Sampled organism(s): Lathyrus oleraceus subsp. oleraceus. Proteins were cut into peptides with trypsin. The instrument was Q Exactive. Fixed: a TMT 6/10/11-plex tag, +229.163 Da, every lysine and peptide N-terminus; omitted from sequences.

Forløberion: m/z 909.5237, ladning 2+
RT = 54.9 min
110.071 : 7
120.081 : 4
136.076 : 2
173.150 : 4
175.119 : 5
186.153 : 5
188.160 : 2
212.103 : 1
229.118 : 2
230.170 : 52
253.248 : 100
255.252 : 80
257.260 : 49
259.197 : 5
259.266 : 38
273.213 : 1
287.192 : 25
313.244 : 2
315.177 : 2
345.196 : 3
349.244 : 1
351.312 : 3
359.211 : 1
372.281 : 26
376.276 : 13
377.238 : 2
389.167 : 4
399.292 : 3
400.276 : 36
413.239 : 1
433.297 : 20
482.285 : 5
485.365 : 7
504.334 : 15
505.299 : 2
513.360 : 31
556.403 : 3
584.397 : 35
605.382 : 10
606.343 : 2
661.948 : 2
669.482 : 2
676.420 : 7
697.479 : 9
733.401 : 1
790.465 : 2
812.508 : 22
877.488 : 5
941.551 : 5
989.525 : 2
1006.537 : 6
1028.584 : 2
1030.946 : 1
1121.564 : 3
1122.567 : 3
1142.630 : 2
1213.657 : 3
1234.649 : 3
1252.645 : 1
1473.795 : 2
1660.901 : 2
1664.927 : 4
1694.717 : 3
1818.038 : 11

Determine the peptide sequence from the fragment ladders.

The precursor sits at m/z 909.5237 with charge 2+, so the neutral mass is 1817.033 Da.

Series: y; read from: C-terminus; start: water plus a proton (19.018):
y1 376.276: +357.258 = K(+229.16)
y2 433.297: +57.021 = G
y3 504.334: +71.037 = A
y4 605.382: +101.048 = T
y5 676.420: +71.038 = A
y6 790.465: +114.045 = N
y7 877.488: +87.023 = S
y8 1006.537: +129.049 = E
y9 1121.564: +115.027 = D
y10 1234.649: +113.085 = L/I
From the last y ion up to MH+: 583.39 = residues not identified by this step

b series, reading in from the N-terminus, initial value a proton (1.007):
b1 287.192: +286.185 = G with the terminal +229.16
b2 400.276: +113.084 = L/I
b3 513.360: +113.084 = L/I
b4 584.397: +71.037 = A
b5 697.479: +113.082 = L/I
b6 812.508: +115.029 = D
b7 941.551: +129.043 = E
b8 1028.584: +87.033 = S
b9 1142.630: +114.046 = N
b10 1213.657: +71.027 = A

matched_peptide = GILAIDESNATAGK; calculated_mass = 1817.030 Da. Note that the steps do not separate L from I.

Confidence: very strong, 99%
Fragment ions: internal ID = 229.118, cleaved tag = 230.170, a1 = 259.197, b1 = 287.192, a2 = 372.281, y1 = 376.276, b2 = 400.276, internal LAID = 413.239, y2 = 433.297, a3 = 485.365, y3 = 504.334, b3 = 513.360, a4 = 556.403, b4 = 584.397, y4 = 605.382, a5 = 669.482, y5 = 676.420, b5 = 697.479, y6 = 790.465, b6 = 812.508, y7 = 877.488, b7 = 941.551, y8 = 1006.537, b8 = 1028.584, y9 = 1121.564, y9 13C = 1122.567, b9 = 1142.630, b10 = 1213.657, y10 = 1234.649, parent = 1818.038